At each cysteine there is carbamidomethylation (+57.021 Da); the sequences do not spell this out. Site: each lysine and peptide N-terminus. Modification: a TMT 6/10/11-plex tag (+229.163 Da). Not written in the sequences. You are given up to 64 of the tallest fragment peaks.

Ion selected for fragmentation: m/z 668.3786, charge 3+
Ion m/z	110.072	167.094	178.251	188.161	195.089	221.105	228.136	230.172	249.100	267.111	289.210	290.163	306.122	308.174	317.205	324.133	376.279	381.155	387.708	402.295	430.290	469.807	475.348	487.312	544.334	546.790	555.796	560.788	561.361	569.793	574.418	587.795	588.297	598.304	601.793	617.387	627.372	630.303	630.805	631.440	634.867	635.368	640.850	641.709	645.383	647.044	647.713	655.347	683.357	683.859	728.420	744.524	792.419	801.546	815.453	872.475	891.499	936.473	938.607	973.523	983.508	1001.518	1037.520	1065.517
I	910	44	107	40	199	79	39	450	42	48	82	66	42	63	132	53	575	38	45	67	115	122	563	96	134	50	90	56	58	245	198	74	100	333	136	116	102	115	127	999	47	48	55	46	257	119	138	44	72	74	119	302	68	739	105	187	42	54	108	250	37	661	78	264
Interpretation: SLGGTM(+15.99)SGEHGIGVVK (confidence 0.99)
PTMs: oxidation on M6 | Formula: C80[13C]8H149N21[15N]2O27S | Calculated mass: 2002.0923 Da | From protein: D-lactate dehydrogenase (Cytochrome) (Dhaf_4382, B8FVI5) | Protein positions: 407-422 | Measured neutral mass: 2002.114 Da | Cleavage: one end was not made by the enzyme
Fragment annotation:
| m/z | ion |
|---|---|
| 376.279 | y1 |
| 475.348 | y2 |
| 574.418 | y3 |
| 631.440 | y4 |
| 744.524 | y5 |
| 801.546 | y6 |
| 938.607 | y7 |
| 469.807 | y7++ |
| 317.205 | b1 |
| 430.290 | b2 |
| 487.312 | b3 |
| 544.334 | b4 |
| 645.383 | b5 |
| 792.419 | b6 |
| 936.473 | b8 |
| 1065.517 | b9 |
| 601.793 | b10++ |
| 630.303 | b11++ |
| 627.372 | b5-H2O |
| 728.420 | b6-CH4SO |
| 815.453 | b7-CH4SO |
| 872.475 | b8-CH4SO |
| 1001.518 | b9-CH4SO |
| 289.210 | a1 |
| 402.295 | a2 |
| 617.387 | a5 |
| 1037.520 | a9 |
| 647.044 | parent-CH4SO+++ |
| 167.094 | int. HG-CO |
| 195.089 | int. HG |
| 228.136 | int. LGG |
| 249.100 | int. EH-H2O |
| 267.111 | int. EH |
| 306.122 | int. GEH-H2O |
| 308.174 | int. HGI |
| 324.133 | int. GEH |
| 381.155 | int. GEHG |
| 110.072 | imm. H |
| 230.172 | intact tag |
| 630.805 | b11++ isotope |

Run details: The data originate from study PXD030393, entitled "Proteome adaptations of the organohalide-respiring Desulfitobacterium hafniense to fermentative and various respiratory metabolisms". The sample analysed here came from Desulfitobacterium hafniense DCB-2. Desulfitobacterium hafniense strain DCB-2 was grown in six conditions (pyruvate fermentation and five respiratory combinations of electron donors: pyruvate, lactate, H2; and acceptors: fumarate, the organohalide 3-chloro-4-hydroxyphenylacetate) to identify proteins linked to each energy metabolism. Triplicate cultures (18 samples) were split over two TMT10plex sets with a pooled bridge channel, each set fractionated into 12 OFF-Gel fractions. Recorded for this sample: strain: DCB-2; material: cells; extract: OFF-Gel peptide fraction; fraction: 09. Proteolysis was carried out with trypsin. Peptides were fragmented with HCD and the spectra were recorded on Orbitrap Fusion Lumos.